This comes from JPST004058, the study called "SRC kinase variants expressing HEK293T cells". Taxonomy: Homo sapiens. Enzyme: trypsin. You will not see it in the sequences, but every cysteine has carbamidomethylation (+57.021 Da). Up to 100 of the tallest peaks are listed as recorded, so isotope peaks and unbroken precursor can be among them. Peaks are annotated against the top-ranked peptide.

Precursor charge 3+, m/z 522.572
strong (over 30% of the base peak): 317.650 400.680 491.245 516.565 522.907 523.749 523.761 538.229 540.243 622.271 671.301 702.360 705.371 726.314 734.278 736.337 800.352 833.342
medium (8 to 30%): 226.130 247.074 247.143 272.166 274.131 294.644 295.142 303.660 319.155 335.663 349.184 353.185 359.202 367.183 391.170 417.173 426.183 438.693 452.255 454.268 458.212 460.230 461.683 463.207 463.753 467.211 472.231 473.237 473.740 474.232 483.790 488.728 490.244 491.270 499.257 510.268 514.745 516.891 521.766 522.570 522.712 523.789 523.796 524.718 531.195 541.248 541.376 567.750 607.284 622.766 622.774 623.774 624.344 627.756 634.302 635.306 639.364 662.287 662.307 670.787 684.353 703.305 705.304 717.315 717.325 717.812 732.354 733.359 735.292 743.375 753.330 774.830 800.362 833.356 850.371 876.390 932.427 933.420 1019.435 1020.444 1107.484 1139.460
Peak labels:
274.13: b5^2+
317.65: b6^2+
367.18: b7^2+
417.17: y7^2+
460.23: b4
473.24: y5-H2O
491.25: y5
516.57: precursor-H2O^3+
516.89: precursor-NH3^3+
522.57: precursor^3+
538.23: b9^2+
622.27: y11^2+
622.77: y11^2+ isotope
634.30: b6
662.29: y12-NH3^2+
670.79: y12^2+
705.37: a7
726.31: y13-NH3^2+
733.36: b7
734.28: y6
833.34: y7
932.43: y8
1019.44: y9
1020.44: y9 isotope
Candidate sequences:
1. PQPHSSVVY(+79.97)SEAGK: 0.99
Formula: C65H101N18O25P | Calculated mass: 1564.6923 Da | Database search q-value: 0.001 | Measured neutral mass: 1564.694 Da | Order taken from the database: P1-Q2, S10-K14